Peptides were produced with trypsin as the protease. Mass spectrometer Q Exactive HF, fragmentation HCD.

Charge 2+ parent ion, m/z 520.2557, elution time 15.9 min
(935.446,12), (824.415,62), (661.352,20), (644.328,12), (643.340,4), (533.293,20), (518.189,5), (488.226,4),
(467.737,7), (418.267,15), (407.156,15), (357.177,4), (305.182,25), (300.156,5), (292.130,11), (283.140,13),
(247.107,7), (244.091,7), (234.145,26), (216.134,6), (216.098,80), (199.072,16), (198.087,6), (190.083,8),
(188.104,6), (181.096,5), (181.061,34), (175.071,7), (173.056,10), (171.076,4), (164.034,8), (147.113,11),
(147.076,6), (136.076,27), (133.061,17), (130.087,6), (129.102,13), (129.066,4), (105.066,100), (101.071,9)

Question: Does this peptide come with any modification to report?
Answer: No, none to report.

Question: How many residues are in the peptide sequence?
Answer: Peptide length = 9 residues.

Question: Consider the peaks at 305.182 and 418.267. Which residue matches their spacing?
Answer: The spacing comes out at 113.085. That corresponds to leucine or isoleucine (L/I), residue mass 113.084.

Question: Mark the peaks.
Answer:
y1 +K: 147.113
y2 +S: 234.145
y3 +A: 305.182
y4 +L: 418.267
y5 +D: 533.293
y6 +Q: 661.352
y7 +Y: 824.415
b2 +SQ: 216.098
y1-H2O: 129.102
y1-NH3: 130.087
y2-H2O: 216.134
y6-H2O: 643.340
y6-NH3: 644.328
y8-NH3: 935.446
y8-H2O^2: 467.737
b2-H2O: 198.087
b2-NH3: 199.072
a2: 188.104
int(QD): 244.091
int(QY): 292.130
int(DLA): 300.156
int(QDL): 357.177
int(YQD): 407.156
imm Q: 101.071
imm Y: 136.076

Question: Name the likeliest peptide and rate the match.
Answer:
1) SQYQDLASK [very high, 99%]

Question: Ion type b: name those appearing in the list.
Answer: b2.

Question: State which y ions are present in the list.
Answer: y1, y2, y3, y4, y5, y6 and y7.

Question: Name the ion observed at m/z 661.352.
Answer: The ion y6 gives the peak at m/z 661.352; it corresponds to the last 6 residues (QDLASK), charge 1+.